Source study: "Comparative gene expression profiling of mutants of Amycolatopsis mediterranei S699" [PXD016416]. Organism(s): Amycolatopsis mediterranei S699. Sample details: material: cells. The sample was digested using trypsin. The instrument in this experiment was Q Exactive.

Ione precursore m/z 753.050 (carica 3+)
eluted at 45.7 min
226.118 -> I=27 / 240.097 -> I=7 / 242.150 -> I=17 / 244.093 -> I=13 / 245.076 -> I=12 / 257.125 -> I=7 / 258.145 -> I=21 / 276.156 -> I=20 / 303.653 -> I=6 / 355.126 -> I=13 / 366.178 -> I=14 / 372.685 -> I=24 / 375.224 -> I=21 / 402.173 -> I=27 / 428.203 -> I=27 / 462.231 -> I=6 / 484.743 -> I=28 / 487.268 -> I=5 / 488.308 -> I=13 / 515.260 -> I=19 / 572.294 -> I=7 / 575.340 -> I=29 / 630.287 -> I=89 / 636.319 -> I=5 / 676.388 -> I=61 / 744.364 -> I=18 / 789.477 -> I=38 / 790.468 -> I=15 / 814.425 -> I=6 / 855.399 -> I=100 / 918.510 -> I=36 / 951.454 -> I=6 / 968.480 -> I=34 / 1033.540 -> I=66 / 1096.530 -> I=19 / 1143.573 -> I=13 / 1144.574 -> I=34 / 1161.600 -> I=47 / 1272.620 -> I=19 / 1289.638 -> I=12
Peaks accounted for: 226.118: internal PQ; 242.150: internal QL; 244.093: internal QD; 245.076: internal DE; 257.125: internal QQ; 258.145: y2-H2O; 276.156: y2; 366.178: internal HID; 375.224: y3; 402.173: b3; 428.203: b7²⁺; 484.743: b8²⁺; 487.268: a4; 488.308: y4; 515.260: b4; 572.294: y10-H2O²⁺; 575.340: y5; 630.287: b5; 636.319: y11-H2O²⁺; 676.388: y6; 789.477: y7; 814.425: y14²⁺; 855.399: b7; 918.510: y8; 951.454: b8-NH3; 968.480: b8; 1033.540: y9; 1096.530: b9; 1143.573: y10-H2O; 1144.574: y10-NH3; 1161.600: y10; 1272.620: y11-NH3
Rank 1: YTHIDPQLQQDELTSLVEK
How sure: 0.99
Modifications: none
Molecular formula: C99H157N25O35
Explained intensity: 90%
Backbone bonds with an ion: 14 of 18
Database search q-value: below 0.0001